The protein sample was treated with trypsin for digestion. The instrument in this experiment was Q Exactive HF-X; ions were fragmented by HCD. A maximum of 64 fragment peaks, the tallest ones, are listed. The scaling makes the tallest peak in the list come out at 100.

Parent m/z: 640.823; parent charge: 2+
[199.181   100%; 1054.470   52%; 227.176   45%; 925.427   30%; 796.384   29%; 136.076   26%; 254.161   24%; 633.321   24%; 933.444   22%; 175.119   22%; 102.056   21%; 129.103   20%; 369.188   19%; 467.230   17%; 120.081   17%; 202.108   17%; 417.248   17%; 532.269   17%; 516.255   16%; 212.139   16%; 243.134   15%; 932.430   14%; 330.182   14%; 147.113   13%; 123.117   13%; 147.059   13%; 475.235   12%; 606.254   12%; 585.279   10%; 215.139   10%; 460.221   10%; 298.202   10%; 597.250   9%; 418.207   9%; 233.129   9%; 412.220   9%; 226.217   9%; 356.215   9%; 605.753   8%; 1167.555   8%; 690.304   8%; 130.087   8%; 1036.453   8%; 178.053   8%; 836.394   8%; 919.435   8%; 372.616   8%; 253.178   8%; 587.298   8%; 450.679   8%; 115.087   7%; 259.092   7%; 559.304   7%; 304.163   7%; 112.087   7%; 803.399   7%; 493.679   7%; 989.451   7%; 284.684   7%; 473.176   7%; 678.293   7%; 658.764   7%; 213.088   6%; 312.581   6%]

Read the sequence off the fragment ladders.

Precursor neutral mass is 1279.631 Da (m/z 640.823, charge state 2+).

y series (read from the C-terminus; start 19.018, water plus a proton):
y1 175.119: +156.101 = R
y2 304.163: +129.044 = E
y3 417.248: +113.085 = L/I
y4 532.269: +115.021 = D
y5 633.321: +101.052 = T
y6 796.384: +163.063 = Y
y7 925.427: +129.043 = E
y8 1054.470: +129.043 = tentatively E
y9 1167.555: +113.085 = L/I
The last y ion falls 113.08 short of MH+, which corresponds to L/I

The b series goes from the N-terminus, and its starting value is a proton (1.007):
b2 227.176: +226.169 = tentatively L/I + L/I
b3 356.215: +129.039 = tentatively E

Partial sequence: LL<129.039>EYTDLER. L stands for leucine or isoleucine, which have the same mass.

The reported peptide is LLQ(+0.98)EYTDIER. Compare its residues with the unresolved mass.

129.039: Q(+0.98), 129.043 by calculation
Peptide mass: 1279.630 Da (calculated).

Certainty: 0.99
Ions assigned: 175.119 [y1] | 304.163 [y2] | 417.248 [y3] | 532.269 [y4] | 633.321 [y5] | 796.384 [y6] | 925.427 [y7] | 1054.470 [y8] | 1167.555 [y9] | 227.176 [b2] | 356.215 [b3] | 1036.453 [y8-H2O] | 199.181 [a2] | 215.139 [int LQ(+0.98)-CO] | 243.134 [int LQ(+0.98)] | 259.092 [int Q(+0.98)E] | 102.056 [imm E] | 112.087 [imm R-NH3] | 136.076 [imm Y]